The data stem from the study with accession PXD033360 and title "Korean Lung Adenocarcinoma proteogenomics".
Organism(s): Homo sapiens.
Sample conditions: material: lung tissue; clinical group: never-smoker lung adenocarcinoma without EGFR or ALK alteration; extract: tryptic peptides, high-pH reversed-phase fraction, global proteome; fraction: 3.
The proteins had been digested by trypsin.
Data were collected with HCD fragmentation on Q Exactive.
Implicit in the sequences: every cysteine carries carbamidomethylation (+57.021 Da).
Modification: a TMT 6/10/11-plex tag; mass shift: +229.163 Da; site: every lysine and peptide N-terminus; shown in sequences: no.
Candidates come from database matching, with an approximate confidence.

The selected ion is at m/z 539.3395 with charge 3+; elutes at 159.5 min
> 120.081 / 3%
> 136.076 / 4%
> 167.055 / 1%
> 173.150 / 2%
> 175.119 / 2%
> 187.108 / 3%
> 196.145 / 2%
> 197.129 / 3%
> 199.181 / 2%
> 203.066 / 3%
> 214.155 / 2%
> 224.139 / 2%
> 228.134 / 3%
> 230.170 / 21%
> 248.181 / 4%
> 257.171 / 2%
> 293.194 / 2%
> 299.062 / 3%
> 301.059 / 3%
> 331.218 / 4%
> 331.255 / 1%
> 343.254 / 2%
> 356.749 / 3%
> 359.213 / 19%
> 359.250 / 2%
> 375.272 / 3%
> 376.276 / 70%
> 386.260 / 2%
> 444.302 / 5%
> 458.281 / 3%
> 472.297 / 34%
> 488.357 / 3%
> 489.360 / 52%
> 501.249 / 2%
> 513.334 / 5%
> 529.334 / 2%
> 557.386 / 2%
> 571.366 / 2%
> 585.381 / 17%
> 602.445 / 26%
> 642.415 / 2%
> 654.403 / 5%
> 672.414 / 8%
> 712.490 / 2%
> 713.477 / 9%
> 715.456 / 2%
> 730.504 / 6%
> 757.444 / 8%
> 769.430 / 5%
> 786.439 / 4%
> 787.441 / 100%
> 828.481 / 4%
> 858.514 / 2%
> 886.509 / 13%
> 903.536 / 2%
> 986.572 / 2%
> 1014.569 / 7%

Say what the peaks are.
- 376.276: y1
- 489.360: y2
- 602.445: y3
- 730.504: y4
- 359.213: b1
- 472.297: b2
- 585.381: b3
- 672.414: b4
- 787.441: b5
- 886.509: b6
- 1014.569: b7
- 359.250: y1-NH3
- 712.490: y4-H2O
- 713.477: y4-NH3
- 654.403: b4-H2O
- 769.430: b5-H2O
- 331.218: a1
- 444.302: a2
- 557.386: a3
- 858.514: a6
- 986.572: a7
- 203.066: int. SD
- 228.134: int. VQ
- 230.170: tag ion

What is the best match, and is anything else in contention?
EILSDVQLIK
Probability correct: 99%

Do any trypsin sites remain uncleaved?
Zero.

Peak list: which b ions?
b1, b2, b3, b4, b5, b6 and b7.

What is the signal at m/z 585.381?
The peak at m/z 585.381 is b3: the first 3 residues (EIL), charge 1+.